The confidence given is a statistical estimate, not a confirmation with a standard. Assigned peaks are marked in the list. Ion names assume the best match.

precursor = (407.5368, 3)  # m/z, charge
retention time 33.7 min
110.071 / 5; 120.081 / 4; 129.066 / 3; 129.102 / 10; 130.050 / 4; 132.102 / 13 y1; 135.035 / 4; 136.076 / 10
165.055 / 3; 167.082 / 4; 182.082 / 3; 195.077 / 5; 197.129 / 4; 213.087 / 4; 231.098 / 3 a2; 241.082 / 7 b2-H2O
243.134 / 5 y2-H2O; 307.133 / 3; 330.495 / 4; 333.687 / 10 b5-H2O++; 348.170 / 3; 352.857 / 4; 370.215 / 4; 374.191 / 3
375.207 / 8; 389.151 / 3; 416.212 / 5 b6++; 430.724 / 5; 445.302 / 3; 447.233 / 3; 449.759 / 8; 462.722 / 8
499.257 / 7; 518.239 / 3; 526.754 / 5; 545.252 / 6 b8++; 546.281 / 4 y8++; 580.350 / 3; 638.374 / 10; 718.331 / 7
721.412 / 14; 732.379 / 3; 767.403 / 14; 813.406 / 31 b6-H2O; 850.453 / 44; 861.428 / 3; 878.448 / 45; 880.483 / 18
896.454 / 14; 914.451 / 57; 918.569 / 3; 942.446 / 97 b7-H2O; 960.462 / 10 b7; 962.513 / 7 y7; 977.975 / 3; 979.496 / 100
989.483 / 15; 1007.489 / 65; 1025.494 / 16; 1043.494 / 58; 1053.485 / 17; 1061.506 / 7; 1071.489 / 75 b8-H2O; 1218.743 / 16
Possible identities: {"EELRRM(ox)EEL": "firm, 99%"}
Modified residues: oxidation on M6
Calculated monoisotopic mass: 1219.5867 Da
Share of listed intensity explained: 29%
Bond coverage: 5 of 8
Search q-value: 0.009
Order taken from the database: L3-M6

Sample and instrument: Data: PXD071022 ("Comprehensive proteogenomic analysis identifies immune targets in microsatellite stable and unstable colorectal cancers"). Species: Homo sapiens. Experimental condition: material: primary tumor tissue (large intestine); clinical group: colorectal adenocarcinoma; extract: HLA class I peptides (W6/32 immunoprecipitation). No enzymatic digestion preceded the measurement of these peptides. MS instrument: Orbitrap Ascend.